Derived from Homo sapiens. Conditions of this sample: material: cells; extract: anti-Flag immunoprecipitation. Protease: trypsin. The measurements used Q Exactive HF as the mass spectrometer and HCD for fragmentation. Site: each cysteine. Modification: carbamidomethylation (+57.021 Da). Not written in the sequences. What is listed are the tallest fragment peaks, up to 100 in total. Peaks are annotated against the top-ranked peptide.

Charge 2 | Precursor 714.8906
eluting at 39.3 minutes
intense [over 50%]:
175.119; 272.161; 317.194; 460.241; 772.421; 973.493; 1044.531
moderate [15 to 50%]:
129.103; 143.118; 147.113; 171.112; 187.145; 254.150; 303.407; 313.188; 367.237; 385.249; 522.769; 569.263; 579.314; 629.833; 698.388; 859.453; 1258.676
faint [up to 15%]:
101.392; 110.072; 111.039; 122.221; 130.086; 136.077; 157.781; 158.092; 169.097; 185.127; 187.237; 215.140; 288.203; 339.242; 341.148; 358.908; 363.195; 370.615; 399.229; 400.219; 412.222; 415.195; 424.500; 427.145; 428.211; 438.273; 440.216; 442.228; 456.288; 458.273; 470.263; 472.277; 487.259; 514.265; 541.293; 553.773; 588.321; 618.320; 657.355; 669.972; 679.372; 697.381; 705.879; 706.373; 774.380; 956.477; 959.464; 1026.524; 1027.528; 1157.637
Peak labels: 147.113: y1 +K, 460.241: y4 +PSE, 772.421: y7 +PSK, 859.453: y8 +S, 973.493: y9 +N, 487.259: y9++, 1044.531: y10 +A, 522.769: y10++, 1157.637: y11 +I, 579.314: y11++, 1258.676: y12 +T, 629.833: y12++, 679.372: y13++ +V, 171.112: b2 +AV, 272.161: b3 +T, 385.249: b4 +I, 456.288: b5 +A, 657.355: b7 +NS, 129.103: y1-H2O, 130.086: y1-NH3, 442.228: y4-H2O, 956.477: y9-NH3, 1026.524: y10-H2O, 514.265: y10-NH3++, 254.150: b3-H2O, 367.237: b4-H2O, 438.273: b5-H2O, 143.118: a2, 705.879: p-H2O++, 706.373: p-NH3++, 185.127: internal IA, 187.145: internal TI-CO, 215.140: internal TI, 313.188: internal PSK, 400.219: internal TIAN, 1027.528: y10-H2O iso1
Top candidate: AVTIANSPSKPSEK [secure]
Calculated mass: 1427.7620 Da; Mass error: +3.2 ppm; Intensity explained: 64%; Cleavages seen: 9 of 13; Source protein: Serum response factor-binding protein 1 (SRFBP1, Q8NEF9); Location: 197-210; Taxon: Homo sapiens; Measured neutral mass: 1427.767 Da